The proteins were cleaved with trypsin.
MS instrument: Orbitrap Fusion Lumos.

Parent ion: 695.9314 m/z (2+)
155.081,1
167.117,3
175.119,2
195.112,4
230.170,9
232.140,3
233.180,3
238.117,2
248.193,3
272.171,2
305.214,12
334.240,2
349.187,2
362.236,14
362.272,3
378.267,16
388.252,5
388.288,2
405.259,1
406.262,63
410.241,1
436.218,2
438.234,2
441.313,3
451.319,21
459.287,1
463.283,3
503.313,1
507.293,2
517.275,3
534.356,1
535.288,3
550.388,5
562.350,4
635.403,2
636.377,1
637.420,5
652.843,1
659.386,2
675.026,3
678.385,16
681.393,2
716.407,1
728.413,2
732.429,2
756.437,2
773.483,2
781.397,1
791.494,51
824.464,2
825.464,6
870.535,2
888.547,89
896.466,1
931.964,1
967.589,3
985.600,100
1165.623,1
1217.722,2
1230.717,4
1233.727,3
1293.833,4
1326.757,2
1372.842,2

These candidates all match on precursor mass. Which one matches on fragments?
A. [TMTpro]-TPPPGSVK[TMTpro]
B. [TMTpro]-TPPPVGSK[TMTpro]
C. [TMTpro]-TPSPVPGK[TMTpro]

(A)

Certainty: 0.99
Peak identities: 985.60 (y7), 888.55 (y6), 406.26 (b1), 791.49 (y5), 451.32 (y1), 378.27 (a1), 305.21 (whole tag), 550.39 (y2), 637.42 (y3), 195.11 (internal PP), 535.29 (internal PPPGSV), 967.59 (y7-18), 167.12 (internal PP-28), 773.48 (y5-18), 870.54 (y6-18), 438.23 (internal PPGSV), 349.19 (internal PPPG), 436.22 (internal PPPGS), 503.31 (b2), 155.08 (internal PG)